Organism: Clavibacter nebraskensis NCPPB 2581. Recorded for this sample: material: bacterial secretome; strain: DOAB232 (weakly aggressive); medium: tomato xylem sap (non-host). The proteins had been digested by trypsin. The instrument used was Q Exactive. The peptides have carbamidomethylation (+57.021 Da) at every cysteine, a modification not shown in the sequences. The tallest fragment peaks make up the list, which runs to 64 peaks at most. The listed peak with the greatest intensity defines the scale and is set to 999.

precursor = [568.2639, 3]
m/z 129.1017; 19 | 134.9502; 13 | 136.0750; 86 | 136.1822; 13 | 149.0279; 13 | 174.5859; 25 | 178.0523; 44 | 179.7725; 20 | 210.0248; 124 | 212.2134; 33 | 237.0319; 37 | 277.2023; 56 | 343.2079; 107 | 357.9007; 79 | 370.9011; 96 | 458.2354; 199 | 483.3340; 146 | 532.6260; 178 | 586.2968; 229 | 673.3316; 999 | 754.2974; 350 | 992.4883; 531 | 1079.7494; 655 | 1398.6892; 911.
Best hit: QGHNWMLYSQDAPR
P(correct): 0.90
Alternative assignments: nothing close
Molecular formula: C74H107N23O22S | Intensity explained: 40% | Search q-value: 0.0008 | Protein: Uncharacterized protein (CMN_02215, A0AAI9EJU1) | Location: 149-162 | Measured neutral mass: 1701.770 Da | Order not shown by the fragments: Q1-M6, L7-Y8, A12-R14
Fragment assignments: 136.08 -> immonium Y; 343.21 -> y3; 458.24 -> y4; 586.30 -> y5; 673.33 -> y6; 754.30 -> b6